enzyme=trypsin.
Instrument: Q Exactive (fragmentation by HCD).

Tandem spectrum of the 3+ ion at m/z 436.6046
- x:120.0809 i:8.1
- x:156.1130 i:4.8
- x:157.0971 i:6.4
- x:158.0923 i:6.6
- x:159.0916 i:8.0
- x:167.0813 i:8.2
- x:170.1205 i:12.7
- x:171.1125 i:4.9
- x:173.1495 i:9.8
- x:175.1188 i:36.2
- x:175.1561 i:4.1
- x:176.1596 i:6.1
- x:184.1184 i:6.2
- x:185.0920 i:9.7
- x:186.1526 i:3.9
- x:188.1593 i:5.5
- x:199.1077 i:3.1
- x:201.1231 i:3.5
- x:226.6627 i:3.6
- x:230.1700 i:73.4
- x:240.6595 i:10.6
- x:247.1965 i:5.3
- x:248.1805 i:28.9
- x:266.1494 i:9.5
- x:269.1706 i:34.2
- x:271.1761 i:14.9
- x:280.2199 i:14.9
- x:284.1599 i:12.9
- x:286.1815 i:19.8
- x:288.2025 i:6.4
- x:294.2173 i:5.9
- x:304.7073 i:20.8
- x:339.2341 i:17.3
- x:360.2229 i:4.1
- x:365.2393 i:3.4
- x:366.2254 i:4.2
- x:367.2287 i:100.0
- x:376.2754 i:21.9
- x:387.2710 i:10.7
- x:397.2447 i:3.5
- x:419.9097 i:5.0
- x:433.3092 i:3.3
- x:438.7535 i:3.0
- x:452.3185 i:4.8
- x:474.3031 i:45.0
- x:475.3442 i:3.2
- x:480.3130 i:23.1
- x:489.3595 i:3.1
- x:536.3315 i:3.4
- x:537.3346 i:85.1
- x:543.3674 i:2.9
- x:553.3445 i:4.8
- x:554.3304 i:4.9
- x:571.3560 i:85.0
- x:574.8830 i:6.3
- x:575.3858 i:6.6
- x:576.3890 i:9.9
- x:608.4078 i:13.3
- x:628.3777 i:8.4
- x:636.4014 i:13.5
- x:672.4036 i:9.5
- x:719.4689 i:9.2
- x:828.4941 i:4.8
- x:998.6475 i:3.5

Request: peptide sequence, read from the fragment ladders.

The precursor appears at m/z 436.6046 with charge 3+; its neutral mass is 1306.792 Da.

In the y series, reading runs from the C-terminus and begins at water plus a proton (19.018):
y1 175.1188: +156.1010 = R
y2 288.2025: +113.0837 = L/I
y3 387.2710: +99.0685 = V
y4 474.3031: +87.0321 = S
y5 571.3560: +97.0529 = P
y6 672.4036: +101.0476 = T
y ion 828.4941: +156.0905 = maybe R, or G + V; order not shown
Remainder from the last y ion to MH+: 479.31 = maybe H + L/I, after taking off the terminal +229.16; order not shown

The b series is read from the N-terminus and starts from a proton (1.007):
b1 367.2287: +366.2214 = H with the terminal +229.16
b2 480.3130: +113.0843 = L/I
b3 537.3346: +57.0216 = G
b4 636.4014: +99.0668 = V

Answer: the peptide is (tmt)-HLGVTPSVIR, with calculated mass 1306.792 Da. The mass differences alone cannot distinguish L from I.

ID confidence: confident, 99%
Fragment annotation:
y1	175.1188
y2	288.2025
y3	387.2710
y4	474.3031
y5	571.3560
y5++	286.1815
y6	672.4036
y8	828.4941
b1	367.2287
b1++	184.1184
b2	480.3130
b2++	240.6595
b3	537.3346
b3++	269.1706
b4	636.4014
y1-NH3	158.0923
y2-NH3	271.1761
y5-H2O	553.3445
y5-NH3	554.3304
b5-H2O++	360.2229
a1	339.2341
a2	452.3185
a4	608.4078
int GV	157.0971
int PS-H2O	167.0813
int LG	171.1125
int PS	185.0920
int TP	199.1077
int VT	201.1231
int PSV-H2O	266.1494
int PSV	284.1599
int PSVI	397.2447
tag ion	230.1700